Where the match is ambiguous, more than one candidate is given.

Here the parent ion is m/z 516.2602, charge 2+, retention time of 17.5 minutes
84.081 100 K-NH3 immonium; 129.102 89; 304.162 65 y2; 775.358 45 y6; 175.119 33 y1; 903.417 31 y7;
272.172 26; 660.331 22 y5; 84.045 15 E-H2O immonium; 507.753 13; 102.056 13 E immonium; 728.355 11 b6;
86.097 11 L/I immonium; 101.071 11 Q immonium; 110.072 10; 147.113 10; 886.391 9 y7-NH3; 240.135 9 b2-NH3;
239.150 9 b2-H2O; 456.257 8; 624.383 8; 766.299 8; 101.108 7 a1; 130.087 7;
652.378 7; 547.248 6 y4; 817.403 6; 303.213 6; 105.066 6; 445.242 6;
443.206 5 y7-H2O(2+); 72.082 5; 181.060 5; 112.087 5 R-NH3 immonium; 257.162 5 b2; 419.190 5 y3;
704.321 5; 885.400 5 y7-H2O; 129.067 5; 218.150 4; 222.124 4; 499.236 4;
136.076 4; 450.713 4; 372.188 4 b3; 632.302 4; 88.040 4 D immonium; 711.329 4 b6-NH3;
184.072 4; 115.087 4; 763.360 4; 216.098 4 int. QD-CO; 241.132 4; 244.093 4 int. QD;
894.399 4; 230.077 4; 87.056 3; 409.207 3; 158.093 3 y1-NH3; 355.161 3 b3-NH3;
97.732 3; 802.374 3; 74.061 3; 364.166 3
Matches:
* KQDLQDER (0.99)
Error: +1.5 ppm
Explained intensity: 60%
Order not shown by the fragments: none

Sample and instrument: The sample comes from Mus musculus. Recorded for this sample: material: whole brain; genotype: microglia-specific Grb2 knockout (Cx3cr1-Cre Grb2 fl/fl); health: hydrocephalus. Protein cleavage by trypsin. MS/MS on Q Exactive Plus, fragmentation by HCD.